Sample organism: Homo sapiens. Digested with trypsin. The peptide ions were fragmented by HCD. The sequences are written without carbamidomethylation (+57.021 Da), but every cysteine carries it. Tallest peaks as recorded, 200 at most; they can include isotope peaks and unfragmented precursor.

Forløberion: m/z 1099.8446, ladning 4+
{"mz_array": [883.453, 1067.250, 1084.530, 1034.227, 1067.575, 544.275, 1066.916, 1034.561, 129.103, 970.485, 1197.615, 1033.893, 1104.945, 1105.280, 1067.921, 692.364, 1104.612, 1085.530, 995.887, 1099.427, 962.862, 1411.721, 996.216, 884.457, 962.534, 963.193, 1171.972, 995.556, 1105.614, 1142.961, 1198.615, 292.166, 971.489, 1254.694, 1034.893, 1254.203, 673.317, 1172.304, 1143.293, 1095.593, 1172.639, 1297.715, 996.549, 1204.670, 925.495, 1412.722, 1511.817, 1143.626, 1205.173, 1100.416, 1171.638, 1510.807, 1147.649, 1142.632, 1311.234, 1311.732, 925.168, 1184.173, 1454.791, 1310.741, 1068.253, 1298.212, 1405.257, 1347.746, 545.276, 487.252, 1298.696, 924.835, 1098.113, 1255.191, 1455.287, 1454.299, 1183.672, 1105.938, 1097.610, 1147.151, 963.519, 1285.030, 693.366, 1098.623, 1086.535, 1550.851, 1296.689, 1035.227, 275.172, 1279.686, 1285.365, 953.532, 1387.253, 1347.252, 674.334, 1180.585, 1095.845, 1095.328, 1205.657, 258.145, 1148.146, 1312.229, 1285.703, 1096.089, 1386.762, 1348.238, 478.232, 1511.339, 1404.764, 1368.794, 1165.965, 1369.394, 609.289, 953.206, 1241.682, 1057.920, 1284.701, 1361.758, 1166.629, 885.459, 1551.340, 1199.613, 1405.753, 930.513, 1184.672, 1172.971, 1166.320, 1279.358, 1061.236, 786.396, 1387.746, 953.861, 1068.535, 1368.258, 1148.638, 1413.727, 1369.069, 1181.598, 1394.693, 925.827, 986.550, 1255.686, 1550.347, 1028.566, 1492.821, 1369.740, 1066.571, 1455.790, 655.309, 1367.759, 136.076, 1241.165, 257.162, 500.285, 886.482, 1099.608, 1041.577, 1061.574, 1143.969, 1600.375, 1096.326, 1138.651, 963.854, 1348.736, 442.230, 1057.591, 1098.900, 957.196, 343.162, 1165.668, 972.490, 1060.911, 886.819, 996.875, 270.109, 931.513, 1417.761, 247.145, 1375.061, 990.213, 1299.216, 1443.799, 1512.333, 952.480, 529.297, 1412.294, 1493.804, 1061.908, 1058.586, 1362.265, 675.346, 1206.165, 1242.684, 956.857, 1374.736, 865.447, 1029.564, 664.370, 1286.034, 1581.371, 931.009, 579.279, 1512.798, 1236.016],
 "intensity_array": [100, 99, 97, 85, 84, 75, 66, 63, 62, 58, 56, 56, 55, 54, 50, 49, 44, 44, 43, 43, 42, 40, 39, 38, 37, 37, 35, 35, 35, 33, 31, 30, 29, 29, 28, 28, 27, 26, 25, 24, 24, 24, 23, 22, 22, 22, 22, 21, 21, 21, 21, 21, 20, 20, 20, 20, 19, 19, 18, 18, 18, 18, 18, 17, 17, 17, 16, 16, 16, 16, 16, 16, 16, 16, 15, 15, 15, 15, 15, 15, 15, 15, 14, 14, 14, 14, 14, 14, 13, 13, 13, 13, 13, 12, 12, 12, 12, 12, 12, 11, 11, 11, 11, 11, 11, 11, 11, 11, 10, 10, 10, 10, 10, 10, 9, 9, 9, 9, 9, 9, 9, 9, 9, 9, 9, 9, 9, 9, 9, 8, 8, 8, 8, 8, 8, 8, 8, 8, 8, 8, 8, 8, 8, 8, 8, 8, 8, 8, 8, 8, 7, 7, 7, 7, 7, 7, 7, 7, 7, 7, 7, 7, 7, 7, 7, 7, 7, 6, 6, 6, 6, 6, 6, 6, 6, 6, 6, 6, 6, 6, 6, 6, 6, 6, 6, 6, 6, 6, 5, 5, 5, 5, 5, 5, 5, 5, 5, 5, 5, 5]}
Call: YKGETLPPVGVNRNRIKVTKDGYADIVDVLNSPLEGPDQK via the M+1 peak
Estimated probability: 90%
Not ruled out: -
Modifications: none
Theoretical neutral mass: 4394.3234 Da
Matched intensity: 63%
Cleavages seen: 18 of 39
Stretches of unproven order: Y1-K2, G3-E4, P7-D21, G22-D25, P37-D38, Q39-K40
Identified fragments:
m/z 129.103: y1-H2O+
m/z 136.076: immonium Y
m/z 257.162: y2-H2O+
m/z 258.145: y2-NH3+
m/z 270.109: GPD internal
m/z 275.172: y2+
m/z 292.166: b2+
m/z 442.230: y8++
m/z 478.232: b4+
m/z 487.252: y4+
m/z 544.275: y5+
m/z 545.276: y5+ 13C
m/z 579.279: b5+
m/z 609.289: PLEGPD internal
m/z 655.309: y6-H2O+
m/z 664.370: a6+
m/z 673.317: y6+
m/z 692.364: b6+
m/z 693.366: b6+ 13C
m/z 786.396: y7+
m/z 865.447: y8-H2O+
m/z 883.453: y8+
m/z 884.457: y8+ 13C
m/z 885.459: y8+ 13C2
m/z 924.835: b25+++
m/z 925.168: b25+++ 13C
m/z 925.495: b25+++ 13C2
m/z 925.827: b25+++ 13C3
m/z 952.480: y9-H2O+
m/z 962.534: b26+++
m/z 962.862: b26+++ 13C
m/z 963.193: b26+++ 13C2
m/z 970.485: y9+
m/z 971.489: y9+ 13C
m/z 972.490: y9+ 13C2
m/z 995.556: b27+++
m/z 995.887: b27+++ 13C
m/z 996.216: b27+++ 13C2
m/z 996.549: b27+++ 13C3
m/z 1033.893: b28+++
m/z 1034.227: b28+++ 13C
m/z 1034.561: b28+++ 13C2
m/z 1034.893: b28+++ 13C3
m/z 1066.916: b29+++
m/z 1067.250: b29+++ 13C
m/z 1084.530: y10+
m/z 1085.530: y10+ 13C
m/z 1086.535: y10+ 13C2
m/z 1095.328: prec-NH3++++
m/z 1104.612: b30+++
m/z 1104.945: b30+++ 13C
m/z 1105.280: b30+++ 13C2
m/z 1105.614: b30+++ 13C3
m/z 1142.632: b31+++
m/z 1142.961: b31+++ 13C
m/z 1143.293: b31+++ 13C2
m/z 1143.626: b31+++ 13C3
m/z 1171.638: b32+++
m/z 1171.972: b32+++ 13C
m/z 1172.304: b32+++ 13C2
m/z 1172.639: b32+++ 13C3
m/z 1180.585: y11-NH3+
m/z 1181.598: y11-NH3+ 13C
m/z 1183.672: b21++
m/z 1184.173: b21++ 13C
m/z 1184.672: b21++ 13C2
m/z 1197.615: y11+
m/z 1198.615: y11+ 13C
m/z 1199.613: y11+ 13C2
m/z 1241.682: b34+++
m/z 1284.701: b35+++
m/z 1285.030: b35+++ 13C
m/z 1285.365: b35+++ 13C2
m/z 1285.703: b35+++ 13C3
m/z 1296.689: y12+
m/z 1386.762: b25++
m/z 1387.253: b25++ 13C
m/z 1387.746: b25++ 13C2
m/z 1394.693: y13-NH3+
m/z 1411.721: y13+
m/z 1412.722: y13+ 13C
m/z 1413.727: y13+ 13C2
m/z 1492.821: b27++
m/z 1550.347: b28++
m/z 1550.851: b28++ 13C
m/z 1551.340: b28++ 13C2